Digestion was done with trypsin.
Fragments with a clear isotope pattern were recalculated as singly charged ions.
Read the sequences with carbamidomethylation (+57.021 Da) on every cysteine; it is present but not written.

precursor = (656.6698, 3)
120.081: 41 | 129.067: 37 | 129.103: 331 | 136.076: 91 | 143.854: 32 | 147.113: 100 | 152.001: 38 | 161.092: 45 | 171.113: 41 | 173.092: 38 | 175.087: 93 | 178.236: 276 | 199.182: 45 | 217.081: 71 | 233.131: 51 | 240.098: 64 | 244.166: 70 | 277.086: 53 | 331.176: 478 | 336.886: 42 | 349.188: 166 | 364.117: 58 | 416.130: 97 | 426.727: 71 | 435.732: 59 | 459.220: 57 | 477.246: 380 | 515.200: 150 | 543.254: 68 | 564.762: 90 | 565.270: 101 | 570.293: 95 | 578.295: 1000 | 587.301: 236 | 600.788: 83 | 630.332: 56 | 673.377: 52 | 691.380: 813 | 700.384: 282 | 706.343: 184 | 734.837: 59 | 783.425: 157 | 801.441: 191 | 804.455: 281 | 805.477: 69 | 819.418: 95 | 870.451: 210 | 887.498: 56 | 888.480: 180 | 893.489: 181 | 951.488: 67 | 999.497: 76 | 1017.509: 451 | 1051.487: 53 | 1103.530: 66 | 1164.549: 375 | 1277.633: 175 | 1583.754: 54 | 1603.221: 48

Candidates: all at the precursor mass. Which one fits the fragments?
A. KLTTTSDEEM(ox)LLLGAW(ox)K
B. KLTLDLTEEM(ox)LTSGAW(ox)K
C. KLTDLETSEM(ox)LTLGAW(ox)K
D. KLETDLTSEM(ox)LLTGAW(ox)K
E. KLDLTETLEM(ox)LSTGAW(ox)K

D

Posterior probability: 90%
Fragment matches: 147.11 y1 | 349.19 y2 | 477.25 y4 | 578.30 y5 | 691.38 y6 | 804.46 y7 | 951.49 y8 | 587.30 b5 | 700.38 b6 | 801.44 b7 | 888.48 b8 | 1017.51 b9 | 1164.55 b10 | 1277.63 b11 | 129.10 y1-H2O | 331.18 y2-H2O | 673.38 y6-H2O | 887.50 y8-CH4SO | 783.43 b7-H2O | 870.45 b8-H2O | 435.73 b8-H2O 2+ | 999.50 b9-H2O | 129.07 internal GA | 217.08 internal TD | 277.09 internal EM(ox) | 364.12 internal SEM(ox)